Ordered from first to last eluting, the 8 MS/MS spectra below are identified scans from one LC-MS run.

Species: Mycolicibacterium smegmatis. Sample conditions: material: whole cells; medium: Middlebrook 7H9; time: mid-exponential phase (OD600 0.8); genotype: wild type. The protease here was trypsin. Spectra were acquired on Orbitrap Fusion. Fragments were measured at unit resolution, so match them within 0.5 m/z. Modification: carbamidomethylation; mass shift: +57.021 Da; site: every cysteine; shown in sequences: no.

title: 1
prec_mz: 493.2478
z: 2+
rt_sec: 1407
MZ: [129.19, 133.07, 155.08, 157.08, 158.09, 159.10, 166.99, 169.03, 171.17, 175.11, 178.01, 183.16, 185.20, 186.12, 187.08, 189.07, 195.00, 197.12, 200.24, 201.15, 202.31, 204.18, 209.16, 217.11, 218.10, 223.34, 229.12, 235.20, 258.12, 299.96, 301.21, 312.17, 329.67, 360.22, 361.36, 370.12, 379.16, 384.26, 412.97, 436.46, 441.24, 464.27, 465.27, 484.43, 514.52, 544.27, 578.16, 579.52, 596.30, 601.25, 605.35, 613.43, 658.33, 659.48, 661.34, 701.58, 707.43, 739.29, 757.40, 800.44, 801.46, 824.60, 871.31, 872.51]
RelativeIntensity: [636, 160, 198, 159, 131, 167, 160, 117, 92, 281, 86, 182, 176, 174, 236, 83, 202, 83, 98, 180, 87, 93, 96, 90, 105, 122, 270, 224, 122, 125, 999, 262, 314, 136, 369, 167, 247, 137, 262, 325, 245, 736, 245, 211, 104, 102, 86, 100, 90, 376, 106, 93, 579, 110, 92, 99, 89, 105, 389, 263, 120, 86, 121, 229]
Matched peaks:
mz,ion
175.11,y1 +R
464.27,y4 +GTM
601.25,y5 +H
301.21,y5(2+)
658.33,y6 +G
329.67,y6(2+)
757.40,y7 +V
379.16,y7(2+)
872.51,y8 +D
229.12,b2 +LD
157.08,y1-H2O
201.15,a2
484.43,precursor-H2O(2+)
465.27,y4 iso1
659.48,y6 iso1
Candidates, best first:
- LDVGHGTMR [99%]
Share of listed intensity explained: 41% | Precursor neutral mass: 984.481 Da

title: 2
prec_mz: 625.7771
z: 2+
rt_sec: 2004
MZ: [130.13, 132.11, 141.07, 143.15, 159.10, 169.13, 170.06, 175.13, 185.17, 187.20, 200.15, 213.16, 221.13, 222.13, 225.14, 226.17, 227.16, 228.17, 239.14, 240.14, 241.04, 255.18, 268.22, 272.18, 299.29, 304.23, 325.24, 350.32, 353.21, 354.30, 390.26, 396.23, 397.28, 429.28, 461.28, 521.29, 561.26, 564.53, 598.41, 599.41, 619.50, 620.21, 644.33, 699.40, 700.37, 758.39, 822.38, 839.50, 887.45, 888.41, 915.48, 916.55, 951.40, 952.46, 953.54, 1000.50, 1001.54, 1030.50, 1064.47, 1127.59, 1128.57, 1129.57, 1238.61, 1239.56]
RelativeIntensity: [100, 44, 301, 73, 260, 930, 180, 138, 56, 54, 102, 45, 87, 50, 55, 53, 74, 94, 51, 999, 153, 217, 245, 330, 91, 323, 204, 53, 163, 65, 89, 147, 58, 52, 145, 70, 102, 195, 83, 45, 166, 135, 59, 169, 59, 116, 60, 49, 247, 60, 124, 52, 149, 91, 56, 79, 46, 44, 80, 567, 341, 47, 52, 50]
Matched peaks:
mz,ion
175.13,y1 +R
304.23,y2 +E
561.26,y5 +AAD
822.38,y7 +NM[Oxidation]
951.40,y8 +E
1064.47,y9 +L
429.28,b3 +WLE
272.18,a2
952.46,y8 iso1
Candidates, best first:
- WLENM[Oxidation]AADER [90%]
Share of listed intensity explained: 14% | Precursor neutral mass: 1249.540 Da

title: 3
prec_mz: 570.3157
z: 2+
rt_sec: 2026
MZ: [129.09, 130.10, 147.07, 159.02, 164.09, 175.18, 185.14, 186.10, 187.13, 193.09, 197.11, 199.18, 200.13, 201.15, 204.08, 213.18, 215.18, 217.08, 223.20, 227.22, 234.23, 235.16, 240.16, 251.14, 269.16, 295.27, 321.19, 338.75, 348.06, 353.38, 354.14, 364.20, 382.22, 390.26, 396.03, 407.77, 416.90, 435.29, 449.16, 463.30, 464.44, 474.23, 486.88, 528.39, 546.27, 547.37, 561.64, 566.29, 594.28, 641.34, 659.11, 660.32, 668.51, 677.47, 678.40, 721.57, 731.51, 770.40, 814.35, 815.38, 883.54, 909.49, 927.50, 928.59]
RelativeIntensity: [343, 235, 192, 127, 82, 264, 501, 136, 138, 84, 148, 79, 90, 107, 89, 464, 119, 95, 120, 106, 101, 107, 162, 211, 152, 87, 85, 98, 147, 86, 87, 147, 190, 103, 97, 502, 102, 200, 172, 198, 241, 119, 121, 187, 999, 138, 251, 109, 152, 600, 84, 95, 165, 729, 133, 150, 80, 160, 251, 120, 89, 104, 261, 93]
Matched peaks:
mz,ion
147.07,y1 +K
204.08,y2 +G
348.06,y4 +GS
449.16,y5 +T
546.27,y6 +P
677.47,y7 +M
814.35,y8 +H
407.77,y8(2+)
927.50,y9 +L
464.44,y9(2+)
213.18,b2 +VL
463.30,b4 +LH
594.28,b5 +M
129.09,y1-H2O
187.13,y2-NH3
660.32,y7-NH3
909.49,y9-H2O
185.14,a2
435.29,a4
547.37,y6 iso1
678.40,y7 iso1
815.38,y8 iso1
928.59,y9 iso1
Candidates, best first:
- VLLHMPTGSGK [99%]
Share of listed intensity explained: 52% | Precursor neutral mass: 1138.617 Da

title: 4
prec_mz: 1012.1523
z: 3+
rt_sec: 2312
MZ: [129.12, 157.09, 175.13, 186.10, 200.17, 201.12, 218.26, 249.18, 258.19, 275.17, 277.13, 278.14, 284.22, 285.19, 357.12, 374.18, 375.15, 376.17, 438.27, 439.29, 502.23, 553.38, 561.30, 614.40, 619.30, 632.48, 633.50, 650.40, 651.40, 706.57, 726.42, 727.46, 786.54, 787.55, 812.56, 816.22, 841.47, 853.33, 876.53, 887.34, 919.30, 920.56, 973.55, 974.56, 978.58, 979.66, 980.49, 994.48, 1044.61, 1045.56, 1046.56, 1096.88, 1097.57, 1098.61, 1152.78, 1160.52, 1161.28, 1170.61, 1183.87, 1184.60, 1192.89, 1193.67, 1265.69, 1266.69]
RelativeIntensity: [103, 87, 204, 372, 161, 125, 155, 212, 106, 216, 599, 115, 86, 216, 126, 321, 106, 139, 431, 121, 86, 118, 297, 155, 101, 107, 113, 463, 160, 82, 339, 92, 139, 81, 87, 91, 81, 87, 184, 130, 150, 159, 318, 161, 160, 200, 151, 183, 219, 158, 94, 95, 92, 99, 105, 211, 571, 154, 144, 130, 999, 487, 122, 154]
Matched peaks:
mz,ion
218.26,y2 +AK
561.30,y6
632.48,y7 +A
887.34,y10 +AIA
1096.88,y23(2+)
978.58,y30(3+)
129.12,y1-H2O
200.17,y2-H2O
614.40,y7-H2O
284.22,b3-H2O
175.13,a2
Candidates, best first:
- TTVHSVFAAGDTCTEEPSVASAIAAGSQAAK [90%]
Share of listed intensity explained: 13% | Precursor neutral mass: 3033.435 Da

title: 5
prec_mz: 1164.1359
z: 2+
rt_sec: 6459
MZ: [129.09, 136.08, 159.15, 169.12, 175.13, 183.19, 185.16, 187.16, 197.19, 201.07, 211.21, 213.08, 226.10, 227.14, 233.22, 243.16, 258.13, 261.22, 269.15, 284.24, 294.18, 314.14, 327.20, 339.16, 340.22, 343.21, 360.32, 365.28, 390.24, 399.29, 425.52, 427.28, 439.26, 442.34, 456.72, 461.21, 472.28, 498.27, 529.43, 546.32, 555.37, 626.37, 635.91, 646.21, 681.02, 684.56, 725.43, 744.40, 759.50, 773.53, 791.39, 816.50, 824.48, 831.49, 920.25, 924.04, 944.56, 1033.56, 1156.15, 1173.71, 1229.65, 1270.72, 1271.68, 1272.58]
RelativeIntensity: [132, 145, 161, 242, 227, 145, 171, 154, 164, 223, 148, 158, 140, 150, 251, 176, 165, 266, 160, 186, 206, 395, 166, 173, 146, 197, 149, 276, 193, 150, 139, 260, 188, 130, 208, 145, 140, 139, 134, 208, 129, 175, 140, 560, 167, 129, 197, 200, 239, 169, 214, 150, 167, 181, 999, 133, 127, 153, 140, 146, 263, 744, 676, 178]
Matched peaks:
mz,ion
546.32,y5
773.53,y7 +QV
1173.71,y11
1270.72,y12 +P
635.91,y12(2+)
185.16,b2 +LA
314.14,b3 +E
427.28,b4 +L
816.50,b7 +FIE
944.56,b9 +AG
129.09,y1-H2O
399.29,a4
1271.68,y12 iso1
Candidates, best first:
- LAELFIEAGLPPGVFQVVQGDK [90%]
Share of listed intensity explained: 25% | Precursor neutral mass: 2326.257 Da

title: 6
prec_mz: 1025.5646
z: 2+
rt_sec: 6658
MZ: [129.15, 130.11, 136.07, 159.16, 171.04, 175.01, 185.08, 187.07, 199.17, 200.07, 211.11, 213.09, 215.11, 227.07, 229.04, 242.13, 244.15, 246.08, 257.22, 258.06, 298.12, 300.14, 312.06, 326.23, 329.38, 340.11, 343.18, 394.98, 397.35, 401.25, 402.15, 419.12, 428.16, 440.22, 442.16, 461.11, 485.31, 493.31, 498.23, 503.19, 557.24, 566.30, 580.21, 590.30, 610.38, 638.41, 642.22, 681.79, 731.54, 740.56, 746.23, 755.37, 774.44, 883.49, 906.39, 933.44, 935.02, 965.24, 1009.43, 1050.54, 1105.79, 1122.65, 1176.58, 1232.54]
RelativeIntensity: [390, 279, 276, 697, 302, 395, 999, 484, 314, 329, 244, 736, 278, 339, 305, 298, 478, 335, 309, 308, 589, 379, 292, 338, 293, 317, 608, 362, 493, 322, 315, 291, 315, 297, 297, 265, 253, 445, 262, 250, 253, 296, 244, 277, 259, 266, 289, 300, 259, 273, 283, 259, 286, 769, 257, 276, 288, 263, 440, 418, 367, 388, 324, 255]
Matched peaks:
mz,ion
503.19,y4
590.30,y5 +S
774.44,y7 +AI
1176.58,y11
746.23,y15(2+)
213.09,b2 +VI
326.23,b3 +L
397.35,b4 +A
129.15,y1-H2O
485.31,y4-H2O
185.08,a2
298.12,a3
136.07,imm(Y)
159.16,imm(W)
Candidates, best first:
- VILAYSGGLDTSVAISWIGK [90%]
Share of listed intensity explained: 27% | Precursor neutral mass: 2049.115 Da

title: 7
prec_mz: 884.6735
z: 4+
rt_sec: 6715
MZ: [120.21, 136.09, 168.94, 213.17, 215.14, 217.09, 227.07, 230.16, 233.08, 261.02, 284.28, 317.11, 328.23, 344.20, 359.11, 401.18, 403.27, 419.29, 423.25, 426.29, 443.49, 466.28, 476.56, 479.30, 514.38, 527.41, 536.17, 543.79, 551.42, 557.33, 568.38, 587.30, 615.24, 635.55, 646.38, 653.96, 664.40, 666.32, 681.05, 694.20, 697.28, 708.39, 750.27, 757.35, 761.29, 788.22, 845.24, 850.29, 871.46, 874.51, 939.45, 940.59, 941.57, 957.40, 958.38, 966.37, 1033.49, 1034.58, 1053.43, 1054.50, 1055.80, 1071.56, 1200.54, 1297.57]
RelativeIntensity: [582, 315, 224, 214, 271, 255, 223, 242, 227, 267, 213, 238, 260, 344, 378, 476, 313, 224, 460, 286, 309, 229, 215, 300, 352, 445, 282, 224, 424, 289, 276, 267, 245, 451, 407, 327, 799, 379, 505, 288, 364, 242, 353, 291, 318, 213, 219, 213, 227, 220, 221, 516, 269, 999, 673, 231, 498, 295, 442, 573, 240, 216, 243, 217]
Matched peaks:
mz,ion
213.17,y2 +GH
344.20,y3 +M
401.18,y4 +G
646.38,y7 +GGM
761.29,y8 +D
957.40,y10 +PV
479.30,y10(2+)
1297.57,y14
587.30,b6
757.35,b8 +VA
1071.56,b12
939.45,y10-H2O
1200.54,b13-H2O
230.16,a3
120.21,imm(F)
136.09,imm(Y)
958.38,y10 iso1
Candidates, best first:
- VGTAEEVAGAVSFLASEDASYIAGAVIPVDGGMGMGH [90%]
Share of listed intensity explained: 30% | Precursor neutral mass: 3534.665 Da

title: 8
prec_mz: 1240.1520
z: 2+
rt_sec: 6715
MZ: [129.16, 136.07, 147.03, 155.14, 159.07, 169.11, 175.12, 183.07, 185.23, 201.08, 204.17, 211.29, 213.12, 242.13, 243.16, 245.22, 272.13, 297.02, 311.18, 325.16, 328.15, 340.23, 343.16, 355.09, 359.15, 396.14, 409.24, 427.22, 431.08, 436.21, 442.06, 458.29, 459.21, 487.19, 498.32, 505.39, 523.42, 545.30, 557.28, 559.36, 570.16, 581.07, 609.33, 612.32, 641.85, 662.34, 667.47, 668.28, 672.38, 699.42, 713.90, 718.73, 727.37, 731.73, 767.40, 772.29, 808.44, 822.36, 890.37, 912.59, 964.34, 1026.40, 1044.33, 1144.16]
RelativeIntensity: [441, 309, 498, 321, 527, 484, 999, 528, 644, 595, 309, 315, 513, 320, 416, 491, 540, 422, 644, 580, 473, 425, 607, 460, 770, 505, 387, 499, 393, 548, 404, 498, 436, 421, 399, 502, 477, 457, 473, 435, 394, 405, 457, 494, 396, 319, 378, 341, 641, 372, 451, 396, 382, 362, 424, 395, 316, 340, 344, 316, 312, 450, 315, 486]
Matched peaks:
mz,ion
147.03,y1 +K
359.15,y3 +VL
458.29,y4 +V
545.30,y5 +S
242.13,b3 +AGL
343.16,b4 +T
557.28,b6 +VD
672.38,b7 +D
325.16,b4-H2O
767.40,b8-H2O
129.16,b2 or y1-H2O
Candidates, best first:
- AGLTVDDIDLFELNEAFASVVLK [90%]
Share of listed intensity explained: 20% | Precursor neutral mass: 2478.289 Da